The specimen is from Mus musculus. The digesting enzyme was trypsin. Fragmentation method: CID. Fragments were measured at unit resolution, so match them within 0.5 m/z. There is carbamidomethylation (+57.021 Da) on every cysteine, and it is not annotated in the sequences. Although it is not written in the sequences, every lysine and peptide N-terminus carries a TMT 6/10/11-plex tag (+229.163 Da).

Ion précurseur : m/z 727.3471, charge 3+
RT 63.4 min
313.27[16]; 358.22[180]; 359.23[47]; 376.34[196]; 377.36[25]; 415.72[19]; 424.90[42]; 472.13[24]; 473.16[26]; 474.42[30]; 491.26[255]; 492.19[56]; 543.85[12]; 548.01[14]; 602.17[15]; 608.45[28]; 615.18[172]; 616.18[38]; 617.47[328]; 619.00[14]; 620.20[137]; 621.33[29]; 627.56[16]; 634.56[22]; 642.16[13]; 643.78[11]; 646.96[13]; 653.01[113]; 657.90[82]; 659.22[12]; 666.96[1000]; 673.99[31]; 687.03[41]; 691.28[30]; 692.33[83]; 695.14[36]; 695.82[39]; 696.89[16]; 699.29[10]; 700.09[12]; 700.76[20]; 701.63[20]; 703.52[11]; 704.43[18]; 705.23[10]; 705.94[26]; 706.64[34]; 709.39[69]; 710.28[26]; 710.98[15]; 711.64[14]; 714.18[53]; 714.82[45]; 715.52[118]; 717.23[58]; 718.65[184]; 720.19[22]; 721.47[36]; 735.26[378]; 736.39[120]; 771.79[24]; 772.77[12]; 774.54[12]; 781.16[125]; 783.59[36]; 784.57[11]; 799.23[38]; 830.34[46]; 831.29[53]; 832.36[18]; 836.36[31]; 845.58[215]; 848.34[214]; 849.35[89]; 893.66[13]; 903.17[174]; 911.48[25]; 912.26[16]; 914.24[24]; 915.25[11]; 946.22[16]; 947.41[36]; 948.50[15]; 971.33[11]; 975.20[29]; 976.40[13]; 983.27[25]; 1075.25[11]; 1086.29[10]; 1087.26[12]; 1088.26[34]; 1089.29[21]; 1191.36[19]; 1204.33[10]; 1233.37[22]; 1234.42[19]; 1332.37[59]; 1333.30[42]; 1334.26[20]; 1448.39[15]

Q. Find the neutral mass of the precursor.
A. (m/z − 1.00728) × 3 = 2179.019 Da.

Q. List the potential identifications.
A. {"QPCPSDGDM(+15.99)VIDEDK": "very strong, 99%"}

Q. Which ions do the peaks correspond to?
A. 358.22 (b1); 376.34 (y1); 377.36 (y1 13C); 473.16 (y2-H2O); 491.26 (y2); 492.19 (y2 13C); 615.18 (b3); 616.18 (b3 13C); 617.47 (b9++); 620.20 (y3); 621.33 (y3 13C); 657.90 (b10-H2O++); 666.96 (b10++); 691.28 (y10++); 695.14 (b4-NH3); 717.23 (y4-H2O); 735.26 (y4); 736.39 (y4 13C); 771.79 (b12-H2O++); 781.16 (b12++ or b5-H2O); 799.23 (b5); 830.34 (y5-H2O); 831.29 (y5-NH3); 832.36 (y5-NH3 13C); 836.36 (b13-H2O++); 845.58 (b13++); 848.34 (y5); 849.35 (y5 13C); 914.24 (b6); 915.25 (b6 13C); 947.41 (y6); 948.50 (y6 13C); 1233.37 (b9); 1234.42 (b9 13C); 1332.37 (b10); 1333.30 (b10 13C)

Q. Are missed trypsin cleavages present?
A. Missed sites: 0.

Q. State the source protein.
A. PC4 and SFRS1-interacting protein (Psip1, Q99JF8), residues 201 to 215.

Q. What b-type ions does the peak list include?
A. b1, b3, b5, b6, b9, b10 and b13.